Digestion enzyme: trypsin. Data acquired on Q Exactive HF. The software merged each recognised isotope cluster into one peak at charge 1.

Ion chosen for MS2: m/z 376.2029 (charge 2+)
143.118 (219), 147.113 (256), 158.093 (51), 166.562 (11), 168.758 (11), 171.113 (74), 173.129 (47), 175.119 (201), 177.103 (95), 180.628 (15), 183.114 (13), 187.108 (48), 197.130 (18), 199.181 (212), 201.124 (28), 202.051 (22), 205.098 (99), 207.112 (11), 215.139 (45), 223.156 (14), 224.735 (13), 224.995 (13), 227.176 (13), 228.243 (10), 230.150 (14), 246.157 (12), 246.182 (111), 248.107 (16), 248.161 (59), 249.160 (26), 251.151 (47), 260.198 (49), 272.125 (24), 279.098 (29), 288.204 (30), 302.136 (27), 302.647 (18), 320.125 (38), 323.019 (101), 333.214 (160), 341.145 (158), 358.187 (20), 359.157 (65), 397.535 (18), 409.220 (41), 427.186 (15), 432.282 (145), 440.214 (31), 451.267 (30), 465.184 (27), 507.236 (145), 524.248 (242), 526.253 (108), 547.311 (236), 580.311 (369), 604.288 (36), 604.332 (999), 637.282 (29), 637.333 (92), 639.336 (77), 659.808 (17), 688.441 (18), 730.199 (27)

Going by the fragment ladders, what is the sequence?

The 2+ precursor ion, m/z 376.2029, has neutral mass 750.391 Da.

With water plus a proton (19.018) as the starting point, the y ladder from the C-terminus reads:
y1 147.113: +128.095 = K
y2 246.182: +99.069 = V
y3 333.214: +87.032 = S
y4 432.282: +99.068 = V
y5 547.311: +115.029 = D
y6 604.332: +57.021 = G
Between the last y ion and the whole peptide (MH+): 147.07 = F

b ladder, starting at 1.007 for a proton, read from the N-terminus:
b2 205.098: +204.091 = a gap (could be F + G, in either order)
b3 320.125: +115.027 = D

Answer: the peptide is FGDVSVK, with calculated mass 750.391 Da.

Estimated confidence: near certain
Labelled peaks:
147.113: y1+
246.182: y2+
333.214: y3+
432.282: y4+
547.311: y5+
604.332: y6+
205.098: b2+
320.125: b3+
177.103: a2+
187.108: int. VS
272.125: int. GDV
302.136: int. DVS
359.157: int. GDVS